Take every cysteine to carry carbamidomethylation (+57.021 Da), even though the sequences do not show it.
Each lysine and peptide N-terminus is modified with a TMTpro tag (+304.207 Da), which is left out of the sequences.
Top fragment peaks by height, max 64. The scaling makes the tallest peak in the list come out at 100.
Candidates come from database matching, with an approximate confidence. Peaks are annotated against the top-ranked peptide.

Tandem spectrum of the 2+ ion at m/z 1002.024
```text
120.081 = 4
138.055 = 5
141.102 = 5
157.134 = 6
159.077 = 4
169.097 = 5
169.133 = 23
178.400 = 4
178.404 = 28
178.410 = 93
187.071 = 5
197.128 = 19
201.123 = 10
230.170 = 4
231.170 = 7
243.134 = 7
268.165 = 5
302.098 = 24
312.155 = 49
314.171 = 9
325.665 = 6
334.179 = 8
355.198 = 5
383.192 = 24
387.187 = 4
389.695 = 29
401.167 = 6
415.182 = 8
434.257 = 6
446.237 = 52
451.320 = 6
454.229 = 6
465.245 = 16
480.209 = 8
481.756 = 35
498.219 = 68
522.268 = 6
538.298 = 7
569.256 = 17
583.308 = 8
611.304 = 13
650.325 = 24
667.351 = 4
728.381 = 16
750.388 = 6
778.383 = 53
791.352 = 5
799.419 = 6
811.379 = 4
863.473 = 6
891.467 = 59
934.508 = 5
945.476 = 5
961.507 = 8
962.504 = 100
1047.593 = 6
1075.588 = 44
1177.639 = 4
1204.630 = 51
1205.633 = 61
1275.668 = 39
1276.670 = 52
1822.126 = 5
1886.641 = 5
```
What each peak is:
231.17: y2 +LV
728.38: y7
799.42: y8 +A
465.25: b1 +C
522.27: b2 +G
650.33: b3 +Q
778.38: b4 +Q
891.47: b5 +L
962.50: b6 +A
1075.59: b7 +I
1204.63: b8 +E
1275.67: b9 +A
945.48: b6-NH3
750.39: a4
863.47: a5
934.51: a6
1047.59: a7
268.17: int. APV
302.10: int. DAD
312.16: int. PVD
314.17: int. AIE
383.19: int. APVD
401.17: int. VDAD
415.18: int. DADL
498.22: int. PVDAD
611.30: int. PVDADL
1205.63: b8 isotope
1276.67: b9 isotope
Sequences that fit: {"CGQQLAIEAPVDADLV": "99%"}
Modifications: only the fixed ones | Elemental formula: C80[13C]7H144N20[15N]2O29S | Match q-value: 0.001 | Precursor neutral mass: 2002.033 Da | Residues the ladder does not order: P10-D14, L15-V16

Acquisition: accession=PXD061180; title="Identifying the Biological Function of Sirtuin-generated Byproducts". Organism of origin: Homo sapiens. Protease for the digest: trypsin. Note that the data were acquired on Orbitrap Fusion Lumos with HCD fragmentation.